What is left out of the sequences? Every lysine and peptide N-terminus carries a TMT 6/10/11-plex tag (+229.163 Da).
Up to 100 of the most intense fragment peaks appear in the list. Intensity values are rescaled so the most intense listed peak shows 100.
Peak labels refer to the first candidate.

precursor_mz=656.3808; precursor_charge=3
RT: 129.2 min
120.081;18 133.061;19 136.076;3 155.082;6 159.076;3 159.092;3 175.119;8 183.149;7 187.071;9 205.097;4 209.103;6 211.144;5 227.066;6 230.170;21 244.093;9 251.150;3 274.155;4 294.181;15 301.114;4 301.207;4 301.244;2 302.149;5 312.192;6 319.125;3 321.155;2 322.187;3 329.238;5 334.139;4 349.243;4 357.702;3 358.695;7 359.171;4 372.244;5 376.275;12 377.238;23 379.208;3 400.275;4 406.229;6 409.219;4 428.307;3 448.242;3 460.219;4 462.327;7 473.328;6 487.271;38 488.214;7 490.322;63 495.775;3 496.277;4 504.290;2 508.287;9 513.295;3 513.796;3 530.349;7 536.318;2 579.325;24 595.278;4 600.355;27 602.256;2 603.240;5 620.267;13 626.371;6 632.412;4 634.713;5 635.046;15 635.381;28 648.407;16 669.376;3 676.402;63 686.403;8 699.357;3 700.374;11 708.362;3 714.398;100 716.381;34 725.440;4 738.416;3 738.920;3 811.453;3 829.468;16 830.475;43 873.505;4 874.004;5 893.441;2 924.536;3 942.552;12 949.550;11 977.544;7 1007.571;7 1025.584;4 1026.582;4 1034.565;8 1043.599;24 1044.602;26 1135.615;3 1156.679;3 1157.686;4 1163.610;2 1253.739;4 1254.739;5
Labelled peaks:
y1+	175.119
y3+	409.219
y4+	508.287
y5+	579.325
y6+	716.381
y6++	358.695
y7+	829.468
y8+	942.552
y9+	1043.599
y10+	1156.679
y11+	1253.739
b1+	301.207
b2+	372.244
b3+	487.271
b4+	600.355
b5+	714.398
b6+	811.453
b7+	924.536
b8+	1025.584
y2-NH3+	321.155
y6-NH3+	699.357
y9-H2O++	513.295
b8-H2O+	1007.571
a5+	686.403
int. PLT-H2O	294.181
int. PLT	312.192
int. LHA	322.187
int. HAVA	379.208
imm Y	136.076
intact tag	230.170
y9-H2O++ M+1	513.796
b8+ M+1	1026.582
y9+ M+1	1044.602
y11+ M+1	1254.739
Peptide call: AADLNPLTLLHAVAYR
Conf.: high, 99%
PTMs: only the fixed ones
Chemical formula: C87[13C]4H148N23[15N]O24
Explained intensity: 44%
Bonds covered: 14 of 15
Source protein: Actin-related protein 8 (Arp8, Q9VX09)
Location: 50-65
Neutral mass: 1966.121 Da
Residues whose order the peaks leave open: A14-Y15

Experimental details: Species: Drosophila melanogaster. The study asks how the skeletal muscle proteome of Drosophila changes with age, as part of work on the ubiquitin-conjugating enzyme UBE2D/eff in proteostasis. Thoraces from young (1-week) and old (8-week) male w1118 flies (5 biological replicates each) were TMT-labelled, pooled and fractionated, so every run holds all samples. Conditions of this sample: run type: fraction series; strain: w1118; material: thorax (skeletal muscle), male; mixed conditions: age 1 week and 8 weeks; fraction: 15. The sample was digested using trypsin. Recorded with HCD fragmentation (instrument: Orbitrap Fusion).